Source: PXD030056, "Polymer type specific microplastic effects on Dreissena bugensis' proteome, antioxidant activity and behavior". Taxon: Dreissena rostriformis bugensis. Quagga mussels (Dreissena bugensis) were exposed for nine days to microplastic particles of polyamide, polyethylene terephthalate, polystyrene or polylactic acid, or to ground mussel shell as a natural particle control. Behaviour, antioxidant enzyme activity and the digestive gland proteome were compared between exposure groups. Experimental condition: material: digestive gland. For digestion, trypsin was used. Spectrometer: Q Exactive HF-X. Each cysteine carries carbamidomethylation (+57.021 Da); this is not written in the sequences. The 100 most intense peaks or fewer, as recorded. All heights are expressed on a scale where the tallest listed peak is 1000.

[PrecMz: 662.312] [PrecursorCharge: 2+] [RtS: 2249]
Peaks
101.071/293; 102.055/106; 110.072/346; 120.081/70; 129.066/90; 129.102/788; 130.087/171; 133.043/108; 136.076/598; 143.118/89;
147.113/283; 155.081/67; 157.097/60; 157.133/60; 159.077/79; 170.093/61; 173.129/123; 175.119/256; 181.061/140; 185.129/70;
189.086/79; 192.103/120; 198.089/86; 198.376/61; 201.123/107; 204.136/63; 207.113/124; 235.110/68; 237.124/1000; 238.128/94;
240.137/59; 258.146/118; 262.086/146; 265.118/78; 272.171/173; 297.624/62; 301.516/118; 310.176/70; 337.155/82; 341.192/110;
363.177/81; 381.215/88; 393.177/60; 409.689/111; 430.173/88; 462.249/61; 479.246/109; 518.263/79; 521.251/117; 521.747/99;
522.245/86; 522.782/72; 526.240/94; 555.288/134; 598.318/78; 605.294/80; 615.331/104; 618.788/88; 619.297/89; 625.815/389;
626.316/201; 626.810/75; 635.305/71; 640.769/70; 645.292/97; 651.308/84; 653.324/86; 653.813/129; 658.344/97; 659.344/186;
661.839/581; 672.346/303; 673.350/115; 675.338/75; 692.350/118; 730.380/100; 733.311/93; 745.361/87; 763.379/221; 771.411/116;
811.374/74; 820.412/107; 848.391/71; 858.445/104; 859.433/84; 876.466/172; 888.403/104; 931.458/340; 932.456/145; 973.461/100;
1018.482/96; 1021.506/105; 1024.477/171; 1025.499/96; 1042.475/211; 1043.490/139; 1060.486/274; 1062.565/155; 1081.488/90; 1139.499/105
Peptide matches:
  TYQCVGPHAYK	0.99
Formula: C59H86N16O17S
Matched intensity: 38%
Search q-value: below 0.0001
Source protein: NADH dehydrogenase [ubiquinone] 1 alpha subcomplex subunit 9, mitochondrial (DPMN_015307, A0A9D4N7I3)
Protein positions: 270-280
Precursor neutral mass: 1322.609 Da
Stretches of unproven order: T1-Y2
Peak identities: 101.071 [imm. Q] | 110.072 [imm. H] | 129.102 [y1-H2O] | 130.087 [y1-NH3] | 133.043 [imm. C(cam)] | 136.076 [imm. Y] | 147.113 [y1] | 237.124 [a2] | 238.128 [a2 isotope] | 265.118 [b2] | 310.176 [y2] | 363.177 [int GPHA] | 381.215 [y3] | 393.177 [b3] | 518.263 [y4] | 615.331 [y5] | 672.346 [y6] | 673.350 [y6 isotope] | 771.411 [y7] | 931.458 [y8] | 932.456 [y8 isotope] | 1042.475 [y9-NH3]